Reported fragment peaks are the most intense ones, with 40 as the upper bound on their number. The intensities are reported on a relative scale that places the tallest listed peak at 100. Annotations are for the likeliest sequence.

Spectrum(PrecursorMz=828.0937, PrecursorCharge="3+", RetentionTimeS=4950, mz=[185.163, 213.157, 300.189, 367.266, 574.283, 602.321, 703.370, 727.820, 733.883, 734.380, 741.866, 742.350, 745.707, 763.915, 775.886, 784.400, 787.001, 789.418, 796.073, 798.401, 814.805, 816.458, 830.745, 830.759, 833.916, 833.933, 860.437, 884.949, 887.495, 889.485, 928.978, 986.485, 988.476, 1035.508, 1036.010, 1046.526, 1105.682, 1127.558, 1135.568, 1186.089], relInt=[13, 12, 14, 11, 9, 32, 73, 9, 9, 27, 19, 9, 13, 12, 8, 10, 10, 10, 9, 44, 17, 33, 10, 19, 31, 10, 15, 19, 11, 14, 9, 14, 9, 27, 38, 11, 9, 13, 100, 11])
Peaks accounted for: {"a2": 185.163, "b2": 213.157, "b3": 300.189, "y5": 602.321, "y6": 703.370, "b13²⁺": 733.883, "b14²⁺": 798.401, "y7": 816.458, "b15²⁺": 833.916, "y15²⁺": 884.949, "y8": 887.495, "y18²⁺": 1035.508, "y18²⁺+i": 1036.010, "y10-H2O": 1127.558, "y20²⁺": 1135.568}
Best match: LVSIVDSLHLEMEEALTEQVAR, probability 0.90
Mods: none | Elemental formula: C107H180N28O37S | Precursor mass error: -7.7 ppm | Share of listed intensity explained: 61% | Cleavages seen: 9 of 21 | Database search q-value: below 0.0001 | Taxon: Homo sapiens | Observed mass: 2481.259 Da | Order not fixed by the main ion series: L1-V2, V5-S7, L8-E13, E18-R22

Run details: The material is from Homo sapiens. Digestion enzyme: trypsin. MS/MS acquired on autoflex.